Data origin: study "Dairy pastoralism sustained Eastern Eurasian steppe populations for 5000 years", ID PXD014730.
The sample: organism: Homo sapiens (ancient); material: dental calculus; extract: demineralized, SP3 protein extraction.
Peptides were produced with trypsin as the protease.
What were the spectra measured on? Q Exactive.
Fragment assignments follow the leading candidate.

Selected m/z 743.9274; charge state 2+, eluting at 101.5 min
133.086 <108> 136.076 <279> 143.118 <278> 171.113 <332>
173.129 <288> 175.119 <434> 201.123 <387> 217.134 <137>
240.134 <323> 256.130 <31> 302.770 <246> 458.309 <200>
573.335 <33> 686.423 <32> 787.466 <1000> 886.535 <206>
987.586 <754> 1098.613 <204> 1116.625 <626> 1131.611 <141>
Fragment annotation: 175.119 y1 +R; 458.309 y4 +LLG; 573.335 y5 +D; 686.423 y6 +L; 787.466 y7 +T; 886.535 y8 +V; 987.586 y9 +T; 1116.625 y10 +E; 171.113 b2 +GL; 1098.613 y10-H2O; 240.134 b3-H2O; 143.118 a2; 173.129 internal LS-CO; 201.123 internal LS
Best match: GLSLETVTLDLLGR 99%
Elemental formula: C65H115N17O22
Calculated monoisotopic mass: 1485.8403 Da
Intensity explained: 84%
Bonds covered: 9 of 13
Specificity: one end was not made by the enzyme
Order not fixed by the main ion series: G1-L2, S3-L4, L11-G13